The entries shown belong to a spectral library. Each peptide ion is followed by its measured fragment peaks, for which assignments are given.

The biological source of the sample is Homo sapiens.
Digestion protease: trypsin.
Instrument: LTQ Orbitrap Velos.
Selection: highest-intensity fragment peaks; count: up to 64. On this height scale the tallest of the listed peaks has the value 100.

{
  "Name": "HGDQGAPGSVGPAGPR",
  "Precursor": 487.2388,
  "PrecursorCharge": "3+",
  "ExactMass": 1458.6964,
  "mz": [101.439, 110.072, 112.087, 116.071, 122.071, 127.087, 129.102, 141.102, 147.113, 155.081, 158.092, 159.112, 167.093, 175.118, 194.104, 195.087, 205.592, 212.138, 214.119, 224.102, 226.118, 227.174, 242.113, 249.144, 255.145, 269.159, 277.655, 292.103, 295.176, 310.113, 312.165, 313.188, 327.136, 329.192, 366.175, 380.237, 400.229, 438.173, 456.215, 467.203, 477.186, 478.166, 480.254, 488.875, 495.194, 497.281, 521.210, 537.279, 538.234, 548.219, 549.205, 554.303, 566.230, 653.373, 703.312, 731.342, 740.402, 779.407, 789.325, 797.425, 894.477],
  "intensity": [3, 52, 5, 4, 4, 33, 20, 13, 10, 56, 4, 5, 3, 21, 4, 19, 4, 11, 12, 41, 14, 10, 28, 14, 25, 4, 4, 14, 6, 17, 26, 5, 6, 17, 4, 4, 38, 15, 5, 5, 5, 5, 6, 5, 48, 57, 6, 13, 29, 15, 18, 100, 78, 19, 7, 5, 19, 5, 7, 43, 21],
  "ion": ["", "imm. H", "imm. R-17", "", "", "int. PG-28", "", "", "", "int. PG", "y_1-17", "", "a_2", "y_1", "", "b_2", "", "", "", "int. PGS-18", "int. GAP", "", "int. PGS", "y_5^2+", "y_2-17", "", "y_6^2+", "b_3-18", "", "b_3", "y_3-17", "", "", "y_3", "", "", "y_4", "b_4", "", "", "b_5-18", "b_5-17", "y_5-17", "", "b_5", "y_5", "", "y_6-17", "a_6", "b_6-18", "b_6-17", "y_6", "b_6", "y_7", "", "", "y_8", "y_9-18", "b_9-18", "y_9", "y_10"]
}
Reliability: 99%

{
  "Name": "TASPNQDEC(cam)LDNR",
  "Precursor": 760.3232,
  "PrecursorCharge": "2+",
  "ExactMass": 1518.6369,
  "mz": [110.072, 132.077, 145.097, 157.096, 167.081, 171.076, 173.092, 175.119, 184.108, 185.092, 195.077, 212.103, 242.112, 272.134, 281.124, 289.162, 304.744, 323.134, 404.186, 455.187, 517.272, 565.222, 630.764, 677.302, 729.421, 788.331, 806.346, 921.370, 1031.411, 1032.393, 1049.427, 1146.433, 1163.473, 1260.514],
  "intensity": [6, 4, 44, 14, 16, 5, 42, 21, 7, 5, 5, 27, 6, 16, 15, 100, 5, 5, 17, 5, 8, 7, 6, 22, 7, 6, 40, 42, 6, 9, 22, 7, 25, 25],
  "ion": ["", "", "a_2", "int. SP-28", "int. SP-18", "", "b_2", "y_1", "int. PN-28", "int. SP", "", "int. PN", "b_3-18", "y_2-17", "", "y_2", "", "", "y_3", "int. PNQD", "y_4", "", "y_10^2+", "y_5", "", "y_6-18", "y_6", "y_7", "y_8-18", "", "y_8", "", "y_9", "y_10"]
}
Reliability: 99%